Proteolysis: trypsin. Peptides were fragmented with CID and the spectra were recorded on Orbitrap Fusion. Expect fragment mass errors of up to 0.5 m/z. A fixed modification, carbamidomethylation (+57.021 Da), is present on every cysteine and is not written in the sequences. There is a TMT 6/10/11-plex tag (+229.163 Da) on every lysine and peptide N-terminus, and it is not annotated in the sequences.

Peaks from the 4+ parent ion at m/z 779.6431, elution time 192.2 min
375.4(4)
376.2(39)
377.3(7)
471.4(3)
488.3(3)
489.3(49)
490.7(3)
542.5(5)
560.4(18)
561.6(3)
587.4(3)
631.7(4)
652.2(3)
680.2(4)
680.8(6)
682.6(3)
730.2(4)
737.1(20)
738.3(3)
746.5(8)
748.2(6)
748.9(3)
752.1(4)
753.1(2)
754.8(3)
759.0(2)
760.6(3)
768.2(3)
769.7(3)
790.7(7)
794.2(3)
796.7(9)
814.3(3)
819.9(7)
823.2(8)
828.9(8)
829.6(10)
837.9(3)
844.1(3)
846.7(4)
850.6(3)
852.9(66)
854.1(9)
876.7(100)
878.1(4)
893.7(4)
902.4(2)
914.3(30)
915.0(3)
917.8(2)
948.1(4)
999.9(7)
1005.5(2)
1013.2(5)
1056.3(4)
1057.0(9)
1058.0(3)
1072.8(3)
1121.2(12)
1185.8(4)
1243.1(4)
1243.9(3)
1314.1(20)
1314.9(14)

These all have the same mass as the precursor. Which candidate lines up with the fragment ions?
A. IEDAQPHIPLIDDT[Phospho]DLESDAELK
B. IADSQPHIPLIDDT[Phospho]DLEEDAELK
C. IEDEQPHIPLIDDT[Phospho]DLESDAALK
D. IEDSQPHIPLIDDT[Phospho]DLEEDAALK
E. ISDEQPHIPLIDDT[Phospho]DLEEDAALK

IEDSQPHIPLIDDT[Phospho]DLEEDAALK, labeled D. Ion types: b and y; matched: 6 for A, 7 for B, 11 for C, 17 for D and 15 for E.

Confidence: 95%
Fragment annotation:
* 376.2 = y(1)
* 377.3 = y(1) isotope
* 489.3 = y(2)
* 560.4 = y(3)
* 561.6 = y(3) isotope
* 587.4 = b(3)
* 737.1 = b(11)++
* 746.5 = y(5)
* 893.7 = b(14)-H3PO4++
* 999.9 = b(15)++
* 1057.0 = b(16)++
* 1121.2 = b(17)++
* 1243.1 = b(19)++